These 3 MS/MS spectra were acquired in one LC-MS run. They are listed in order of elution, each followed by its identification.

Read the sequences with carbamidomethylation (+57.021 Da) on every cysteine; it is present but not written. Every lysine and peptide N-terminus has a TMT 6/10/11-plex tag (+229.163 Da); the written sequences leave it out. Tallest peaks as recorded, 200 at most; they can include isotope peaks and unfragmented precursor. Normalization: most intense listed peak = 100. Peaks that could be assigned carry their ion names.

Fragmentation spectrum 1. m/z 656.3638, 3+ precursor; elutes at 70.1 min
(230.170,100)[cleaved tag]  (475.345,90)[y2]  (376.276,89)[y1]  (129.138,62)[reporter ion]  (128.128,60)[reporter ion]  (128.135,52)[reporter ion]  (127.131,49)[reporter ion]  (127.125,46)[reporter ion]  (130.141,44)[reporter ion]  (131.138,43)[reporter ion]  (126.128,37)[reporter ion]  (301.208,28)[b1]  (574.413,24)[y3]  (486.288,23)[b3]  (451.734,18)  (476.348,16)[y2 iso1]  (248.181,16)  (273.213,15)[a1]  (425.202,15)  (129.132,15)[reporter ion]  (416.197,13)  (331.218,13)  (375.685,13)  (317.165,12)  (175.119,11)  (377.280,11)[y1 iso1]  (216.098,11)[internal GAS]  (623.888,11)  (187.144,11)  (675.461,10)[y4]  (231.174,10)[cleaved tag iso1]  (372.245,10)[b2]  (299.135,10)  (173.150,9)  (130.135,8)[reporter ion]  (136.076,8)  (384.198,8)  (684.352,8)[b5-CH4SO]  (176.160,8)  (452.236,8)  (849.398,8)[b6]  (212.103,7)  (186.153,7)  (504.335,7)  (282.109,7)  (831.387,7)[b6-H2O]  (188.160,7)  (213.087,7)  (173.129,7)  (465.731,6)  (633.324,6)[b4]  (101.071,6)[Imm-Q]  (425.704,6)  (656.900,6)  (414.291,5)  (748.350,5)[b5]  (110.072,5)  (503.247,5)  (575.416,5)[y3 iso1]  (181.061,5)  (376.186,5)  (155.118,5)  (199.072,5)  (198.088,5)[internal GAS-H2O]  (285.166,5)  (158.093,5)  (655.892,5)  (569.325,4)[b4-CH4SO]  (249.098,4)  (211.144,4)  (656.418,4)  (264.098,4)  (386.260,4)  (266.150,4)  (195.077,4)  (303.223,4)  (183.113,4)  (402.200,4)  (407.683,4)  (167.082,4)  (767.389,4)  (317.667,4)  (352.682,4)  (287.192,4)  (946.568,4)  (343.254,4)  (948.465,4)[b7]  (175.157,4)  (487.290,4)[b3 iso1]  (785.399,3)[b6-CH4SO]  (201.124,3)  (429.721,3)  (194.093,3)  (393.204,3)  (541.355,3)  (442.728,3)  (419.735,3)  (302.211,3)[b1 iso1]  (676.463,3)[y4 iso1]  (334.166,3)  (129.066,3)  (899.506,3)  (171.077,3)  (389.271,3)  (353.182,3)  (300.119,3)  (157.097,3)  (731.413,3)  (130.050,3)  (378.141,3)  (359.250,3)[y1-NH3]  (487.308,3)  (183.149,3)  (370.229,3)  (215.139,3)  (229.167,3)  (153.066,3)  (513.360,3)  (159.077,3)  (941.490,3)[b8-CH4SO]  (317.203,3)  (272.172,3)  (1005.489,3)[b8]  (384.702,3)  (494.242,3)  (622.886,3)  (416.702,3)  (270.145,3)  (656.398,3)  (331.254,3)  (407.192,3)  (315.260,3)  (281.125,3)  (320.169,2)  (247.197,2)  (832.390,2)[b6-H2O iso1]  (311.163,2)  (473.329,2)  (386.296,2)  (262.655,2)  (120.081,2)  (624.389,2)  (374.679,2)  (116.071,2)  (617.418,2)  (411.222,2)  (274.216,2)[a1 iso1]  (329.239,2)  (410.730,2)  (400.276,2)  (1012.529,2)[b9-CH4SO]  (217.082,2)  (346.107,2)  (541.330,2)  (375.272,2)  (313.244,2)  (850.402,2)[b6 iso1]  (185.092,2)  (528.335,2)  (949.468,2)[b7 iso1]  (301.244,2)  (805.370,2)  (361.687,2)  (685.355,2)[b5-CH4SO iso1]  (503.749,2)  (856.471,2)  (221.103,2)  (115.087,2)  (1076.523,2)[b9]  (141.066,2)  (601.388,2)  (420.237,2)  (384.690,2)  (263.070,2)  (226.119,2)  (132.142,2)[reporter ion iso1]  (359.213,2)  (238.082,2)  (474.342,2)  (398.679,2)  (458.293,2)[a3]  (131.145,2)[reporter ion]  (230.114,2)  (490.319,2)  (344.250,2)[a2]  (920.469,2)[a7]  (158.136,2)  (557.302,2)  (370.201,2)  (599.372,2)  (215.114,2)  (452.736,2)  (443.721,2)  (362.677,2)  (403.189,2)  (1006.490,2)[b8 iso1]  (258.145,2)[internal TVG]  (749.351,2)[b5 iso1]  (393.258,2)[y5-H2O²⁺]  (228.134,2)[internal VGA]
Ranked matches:
1. AANM[Oxidation]DTVGASQTVVK picked at isotope +1 (99%)
Formula: C77[13C]8H146N20[15N]2O28S
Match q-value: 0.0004
Protein's organism: Emiliania huxleyi
Order not fixed by the main ion series: S10-Q11

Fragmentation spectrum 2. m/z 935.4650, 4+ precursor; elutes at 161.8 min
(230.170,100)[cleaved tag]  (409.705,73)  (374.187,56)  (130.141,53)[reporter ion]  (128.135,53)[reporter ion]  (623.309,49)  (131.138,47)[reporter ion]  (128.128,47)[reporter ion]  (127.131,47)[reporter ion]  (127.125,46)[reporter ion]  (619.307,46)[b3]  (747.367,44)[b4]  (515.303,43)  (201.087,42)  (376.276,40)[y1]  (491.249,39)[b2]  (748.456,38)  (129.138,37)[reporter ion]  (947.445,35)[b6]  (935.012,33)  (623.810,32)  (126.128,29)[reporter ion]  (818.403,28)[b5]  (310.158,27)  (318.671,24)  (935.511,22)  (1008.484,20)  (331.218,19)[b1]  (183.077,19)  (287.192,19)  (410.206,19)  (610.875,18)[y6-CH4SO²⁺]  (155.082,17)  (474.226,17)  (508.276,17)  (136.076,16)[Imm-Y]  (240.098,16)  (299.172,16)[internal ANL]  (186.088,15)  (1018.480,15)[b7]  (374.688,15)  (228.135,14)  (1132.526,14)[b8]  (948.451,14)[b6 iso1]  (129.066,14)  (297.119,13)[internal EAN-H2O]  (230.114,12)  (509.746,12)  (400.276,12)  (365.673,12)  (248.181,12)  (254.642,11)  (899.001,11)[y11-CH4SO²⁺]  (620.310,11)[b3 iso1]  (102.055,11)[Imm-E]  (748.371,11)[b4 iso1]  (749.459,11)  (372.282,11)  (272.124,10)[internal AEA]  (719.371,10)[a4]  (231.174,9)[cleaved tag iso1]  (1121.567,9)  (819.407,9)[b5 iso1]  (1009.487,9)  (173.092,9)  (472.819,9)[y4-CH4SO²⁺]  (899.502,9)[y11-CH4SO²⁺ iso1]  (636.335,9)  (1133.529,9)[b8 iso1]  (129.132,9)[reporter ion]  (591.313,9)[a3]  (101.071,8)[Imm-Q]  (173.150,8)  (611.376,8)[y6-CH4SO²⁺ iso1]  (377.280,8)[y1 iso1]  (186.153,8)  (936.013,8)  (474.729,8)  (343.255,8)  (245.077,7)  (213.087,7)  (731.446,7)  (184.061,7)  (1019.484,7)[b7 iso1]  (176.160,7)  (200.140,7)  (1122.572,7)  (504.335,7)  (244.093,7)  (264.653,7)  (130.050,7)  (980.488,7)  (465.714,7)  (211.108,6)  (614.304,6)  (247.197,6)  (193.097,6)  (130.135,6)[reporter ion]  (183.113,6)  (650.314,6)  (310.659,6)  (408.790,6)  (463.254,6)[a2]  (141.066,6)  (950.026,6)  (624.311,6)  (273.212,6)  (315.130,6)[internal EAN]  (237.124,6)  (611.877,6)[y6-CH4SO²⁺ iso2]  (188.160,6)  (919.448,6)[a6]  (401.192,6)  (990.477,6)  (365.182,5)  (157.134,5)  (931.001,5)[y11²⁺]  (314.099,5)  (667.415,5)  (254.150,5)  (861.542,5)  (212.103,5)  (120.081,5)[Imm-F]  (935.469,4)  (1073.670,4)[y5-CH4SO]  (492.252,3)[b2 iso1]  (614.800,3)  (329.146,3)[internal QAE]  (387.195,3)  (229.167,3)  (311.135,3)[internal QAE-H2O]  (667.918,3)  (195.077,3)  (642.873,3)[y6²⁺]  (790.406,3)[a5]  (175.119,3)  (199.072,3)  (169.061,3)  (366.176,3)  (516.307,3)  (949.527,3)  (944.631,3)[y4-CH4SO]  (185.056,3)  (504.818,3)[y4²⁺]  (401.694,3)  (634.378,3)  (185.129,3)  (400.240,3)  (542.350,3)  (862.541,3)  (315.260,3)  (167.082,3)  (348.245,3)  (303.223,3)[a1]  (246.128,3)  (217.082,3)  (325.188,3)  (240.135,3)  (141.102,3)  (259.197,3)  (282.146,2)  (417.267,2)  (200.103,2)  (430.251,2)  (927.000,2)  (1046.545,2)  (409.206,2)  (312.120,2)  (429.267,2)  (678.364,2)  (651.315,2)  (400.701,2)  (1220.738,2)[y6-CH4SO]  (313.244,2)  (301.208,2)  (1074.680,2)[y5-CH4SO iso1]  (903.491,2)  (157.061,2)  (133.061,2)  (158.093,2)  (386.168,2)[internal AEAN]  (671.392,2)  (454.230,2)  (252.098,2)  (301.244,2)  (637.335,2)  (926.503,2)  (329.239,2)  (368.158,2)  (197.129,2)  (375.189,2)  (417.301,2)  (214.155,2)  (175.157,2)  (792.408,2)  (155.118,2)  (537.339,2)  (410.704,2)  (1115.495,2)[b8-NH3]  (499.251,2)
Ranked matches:
1. TCQQAEANLAESDETGYDQIFEQM[Oxidation]KK picked at isotope +1 (90%)
Formula: C150[13C]12H256N37[15N]3O56S2
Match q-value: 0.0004
Order not fixed by the main ion series: L9-T15, G16-I20, F21-E22, Q23-K25

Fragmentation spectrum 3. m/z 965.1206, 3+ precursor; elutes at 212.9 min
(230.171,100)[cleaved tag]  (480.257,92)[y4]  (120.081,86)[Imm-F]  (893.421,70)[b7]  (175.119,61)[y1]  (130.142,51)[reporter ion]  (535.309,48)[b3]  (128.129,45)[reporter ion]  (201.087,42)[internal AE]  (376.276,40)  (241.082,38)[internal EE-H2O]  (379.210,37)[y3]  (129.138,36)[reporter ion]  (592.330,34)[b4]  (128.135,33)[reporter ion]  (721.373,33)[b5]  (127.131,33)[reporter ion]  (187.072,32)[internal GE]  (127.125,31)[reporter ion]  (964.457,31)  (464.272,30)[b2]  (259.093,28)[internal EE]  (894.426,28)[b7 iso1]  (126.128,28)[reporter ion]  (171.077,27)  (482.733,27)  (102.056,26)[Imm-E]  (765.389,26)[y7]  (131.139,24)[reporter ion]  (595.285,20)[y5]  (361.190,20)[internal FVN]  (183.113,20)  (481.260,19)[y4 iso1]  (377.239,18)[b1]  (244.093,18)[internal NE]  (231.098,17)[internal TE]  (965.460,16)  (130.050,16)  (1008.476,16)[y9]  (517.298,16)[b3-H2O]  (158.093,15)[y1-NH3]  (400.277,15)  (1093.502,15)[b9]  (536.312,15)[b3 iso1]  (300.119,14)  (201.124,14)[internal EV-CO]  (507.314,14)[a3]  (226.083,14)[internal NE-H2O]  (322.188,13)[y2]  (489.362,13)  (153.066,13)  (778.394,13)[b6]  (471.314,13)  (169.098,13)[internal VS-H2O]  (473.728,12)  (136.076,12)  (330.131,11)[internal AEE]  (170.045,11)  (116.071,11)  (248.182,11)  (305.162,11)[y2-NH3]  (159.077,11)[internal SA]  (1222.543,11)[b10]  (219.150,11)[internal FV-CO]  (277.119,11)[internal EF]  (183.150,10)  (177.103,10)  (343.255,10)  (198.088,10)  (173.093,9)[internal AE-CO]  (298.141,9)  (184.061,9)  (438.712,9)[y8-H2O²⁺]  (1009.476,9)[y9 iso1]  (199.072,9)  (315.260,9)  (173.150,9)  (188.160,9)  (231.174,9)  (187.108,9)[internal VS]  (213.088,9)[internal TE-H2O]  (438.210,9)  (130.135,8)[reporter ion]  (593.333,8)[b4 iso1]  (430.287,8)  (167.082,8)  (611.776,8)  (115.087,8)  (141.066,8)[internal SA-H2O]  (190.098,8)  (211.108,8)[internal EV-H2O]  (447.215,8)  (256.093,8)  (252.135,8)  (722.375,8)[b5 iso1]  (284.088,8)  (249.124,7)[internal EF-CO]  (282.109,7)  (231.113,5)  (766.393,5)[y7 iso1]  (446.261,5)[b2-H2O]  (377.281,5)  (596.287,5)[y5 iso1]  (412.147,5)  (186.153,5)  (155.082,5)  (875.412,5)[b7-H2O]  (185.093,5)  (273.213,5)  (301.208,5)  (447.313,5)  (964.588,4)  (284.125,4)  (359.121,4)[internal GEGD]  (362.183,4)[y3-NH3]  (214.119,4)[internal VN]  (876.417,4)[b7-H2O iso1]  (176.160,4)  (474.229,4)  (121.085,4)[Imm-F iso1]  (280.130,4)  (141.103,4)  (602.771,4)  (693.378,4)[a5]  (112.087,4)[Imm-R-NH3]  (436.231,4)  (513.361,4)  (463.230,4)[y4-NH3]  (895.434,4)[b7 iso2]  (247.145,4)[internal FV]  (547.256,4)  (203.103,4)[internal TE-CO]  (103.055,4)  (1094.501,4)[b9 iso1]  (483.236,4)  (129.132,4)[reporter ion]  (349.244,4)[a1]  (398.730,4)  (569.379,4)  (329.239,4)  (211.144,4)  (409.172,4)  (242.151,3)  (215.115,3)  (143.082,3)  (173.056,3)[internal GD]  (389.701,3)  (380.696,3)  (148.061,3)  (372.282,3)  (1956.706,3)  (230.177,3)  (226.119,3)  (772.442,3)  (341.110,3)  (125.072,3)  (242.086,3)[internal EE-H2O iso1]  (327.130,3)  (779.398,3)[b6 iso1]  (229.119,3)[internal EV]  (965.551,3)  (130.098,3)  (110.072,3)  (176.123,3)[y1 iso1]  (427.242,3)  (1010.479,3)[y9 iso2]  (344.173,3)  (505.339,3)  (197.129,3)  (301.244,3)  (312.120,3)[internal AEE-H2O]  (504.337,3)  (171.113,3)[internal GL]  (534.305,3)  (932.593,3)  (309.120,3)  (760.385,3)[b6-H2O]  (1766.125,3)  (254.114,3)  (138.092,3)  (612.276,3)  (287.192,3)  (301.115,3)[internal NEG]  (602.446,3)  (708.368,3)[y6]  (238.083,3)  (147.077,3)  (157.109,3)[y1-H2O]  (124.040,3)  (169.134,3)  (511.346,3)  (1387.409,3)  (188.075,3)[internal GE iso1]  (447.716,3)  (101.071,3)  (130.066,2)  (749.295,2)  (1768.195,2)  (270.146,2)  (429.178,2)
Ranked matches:
1. FSAGEGDAEEVSTEFVNEGLDTGFR picked at isotope +1 (99%)
Formula: C122[13C]4H187N30[15N]O47
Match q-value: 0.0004
Protein's organism: Emiliania huxleyi
Order not fixed by the main ion series: A8-E9, V11-V16, N17-E18

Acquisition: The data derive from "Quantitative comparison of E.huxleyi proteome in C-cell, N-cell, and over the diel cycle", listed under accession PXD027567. Source organism: Emiliania huxleyi. Digestion: trypsin. Fragmentation: HCD; instrument: Q Exactive HF.